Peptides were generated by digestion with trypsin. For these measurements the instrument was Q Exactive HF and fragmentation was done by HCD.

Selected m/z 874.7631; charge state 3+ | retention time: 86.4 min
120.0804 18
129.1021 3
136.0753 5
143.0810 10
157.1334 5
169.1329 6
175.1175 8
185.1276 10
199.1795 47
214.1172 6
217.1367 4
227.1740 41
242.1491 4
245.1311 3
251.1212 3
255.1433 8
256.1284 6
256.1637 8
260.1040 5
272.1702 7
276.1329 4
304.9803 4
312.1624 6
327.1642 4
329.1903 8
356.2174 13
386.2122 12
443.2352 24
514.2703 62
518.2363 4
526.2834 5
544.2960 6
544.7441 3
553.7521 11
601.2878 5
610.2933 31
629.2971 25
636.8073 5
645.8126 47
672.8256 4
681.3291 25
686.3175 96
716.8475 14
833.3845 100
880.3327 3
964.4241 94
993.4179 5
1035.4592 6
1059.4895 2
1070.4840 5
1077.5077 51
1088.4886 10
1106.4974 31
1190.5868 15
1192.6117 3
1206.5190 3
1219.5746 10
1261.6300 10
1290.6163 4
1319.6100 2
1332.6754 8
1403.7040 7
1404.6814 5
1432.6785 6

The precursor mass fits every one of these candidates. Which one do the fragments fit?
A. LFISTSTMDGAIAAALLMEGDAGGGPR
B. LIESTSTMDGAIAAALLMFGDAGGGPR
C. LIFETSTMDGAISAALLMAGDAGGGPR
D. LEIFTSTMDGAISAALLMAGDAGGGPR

Choice B, LIESTSTMDGAIAAALLMFGDAGGGPR. Count of matched b and y ions: 9 for A, 23 for B, 9 for C and 10 for D.

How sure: 99%
Matched peaks:
mz,ion
833.3845,y9
686.3175,y8
964.4241,y10
514.2703,y6
1077.5077,y11
199.1795,a2
227.1740,b2
1106.4974,b11
629.2971,y7
443.2352,y5
120.0804,imm F
1190.5868,y12
356.2174,b3
386.2122,y4
185.1276,int. AI
1219.5746,b12
1261.6300,y13
143.0810,int. AA
1088.4886,b11-H2O
329.1903,y3
175.1175,y1
256.1637,int. AIA
1332.6754,y14
255.1433,y2-NH3
272.1702,y2
1403.7040,y15
214.1172,int. AAA
1035.4592,b10
544.2960,b5
312.1624,y3-NH3
1432.6785,b15
526.2834,b5-H2O
157.1334,int. AI-CO
1290.6163,b13
242.1491,int. GAI
217.1367,int. LM-CO
245.1311,int. LM
1059.4895,y11-H2O